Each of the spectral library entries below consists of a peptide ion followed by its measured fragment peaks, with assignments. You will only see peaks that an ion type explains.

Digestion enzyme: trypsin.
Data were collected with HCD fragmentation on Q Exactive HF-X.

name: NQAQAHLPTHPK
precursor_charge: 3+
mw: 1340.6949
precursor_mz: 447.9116
masses: [110.073, 129.104, 147.115, 226.085, 226.158, 243.112, 244.169, 336.170, 415.242, 450.761, 505.787, 506.279, 514.795, 550.313, 579.331, 605.824, 692.420, 829.478]
heights: [56, 42, 14, 33, 22, 28, 98, 22, 16, 26, 23, 41, 24, 64, 100, 15, 21, 14]
label: ["imm. H", "y(1)-H2O", "y(1)", "b(2)-NH3", "y(2)-H2O", "b(2)", "y(2)", "int. PTH", "y(7)(2+)", "y(8)(2+)", "y(9)-H2O(2+)", "y(9)-NH3(2+)", "y(9)(2+)", "y(10)(2+)", "y(5)", "y(11)-NH3(2+)", "y(6)", "y(7)"]
Confidence in the match: very high

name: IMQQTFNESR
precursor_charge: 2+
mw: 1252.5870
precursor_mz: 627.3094
masses: [101.073, 104.055, 120.082, 175.122, 217.140, 245.135, 257.128, 260.110, 262.154, 358.178, 373.194, 388.169, 391.200, 432.208, 487.234, 488.221, 496.239, 501.255, 505.243, 562.256, 570.764, 635.287, 652.313, 735.351, 736.334, 753.362, 863.418, 864.400, 881.422, 974.443, 991.466, 992.458, 1009.482, 1140.526]
heights: [38, 20, 7, 11, 100, 30, 15, 27, 36, 3, 18, 6, 12, 5, 10, 14, 73, 3, 42, 6, 6, 3, 43, 4, 4, 78, 10, 15, 79, 4, 9, 32, 81, 17]
label: ["imm. Q", "imm. M", "imm. F", "y(1)", "a(2)", "b(2)", "int. QQ", "int. MQ", "y(2)", "int. QQT", "b(3)", "int. MQQ", "y(3)", "y(7)-H2O(2+)", "y(4)-H2O", "y(4)-NH3", "y(8)-H2O(2+)", "b(4)", "y(4)", "y(9)-NH3(2+)", "y(9)(2+)", "y(5)-NH3", "y(5)", "y(6)-H2O", "y(6)-NH3", "y(6)", "b(7)", "y(7)-NH3", "y(7)", "b(8)-H2O", "y(8)-H2O", "b(8)", "y(8)", "y(9)"]
Confidence in the match: very high

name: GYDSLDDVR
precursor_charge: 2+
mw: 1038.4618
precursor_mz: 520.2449
masses: [136.077, 173.130, 175.074, 175.121, 193.100, 201.126, 203.069, 221.095, 257.164, 274.191, 279.101, 336.123, 389.219, 405.147, 423.155, 504.247, 617.333, 704.366, 801.384, 819.395]
heights: [50, 2, 2, 10, 100, 2, 4, 21, 1, 50, 4, 7, 9, 2, 2, 16, 12, 31, 7, 50]
label: ["imm. Y", "int. SL-CO", "int. DS-CO", "y(1)", "a(2)", "int. SL", "int. DS", "b(2)", "y(2)-NH3", "y(2)", "int. YD", "b(3)", "y(3)", "b(4)-H2O", "b(4)", "y(4)", "y(5)", "y(6)", "y(7)-H2O", "y(7)"]
Confidence in the match: very high

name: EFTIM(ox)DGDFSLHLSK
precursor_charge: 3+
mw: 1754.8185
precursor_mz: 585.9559
masses: [110.073, 120.083, 129.104, 130.088, 147.115, 234.148, 249.127, 259.111, 277.123, 347.233, 360.159, 435.124, 484.294, 559.783, 597.386, 601.304, 633.303, 684.413, 831.482, 1003.532, 1118.567]
heights: [14, 100, 30, 16, 36, 35, 69, 17, 14, 27, 36, 16, 33, 18, 15, 18, 55, 32, 24, 18, 23]
label: ["imm. H", "imm. F", "y(1)-H2O", "y(1)-NH3", "y(1)", "y(2)", "a(2)", "b(2)-H2O", "b(2)", "y(3)", "b(3)-H2O", "int. M(ox)DGD", "y(4)", "y(10)(2+)", "y(5)", "y(11)-CH4SO(2+)", "y(11)(2+)", "y(6)", "y(7)", "y(9)", "y(10)"]
Confidence in the match: very high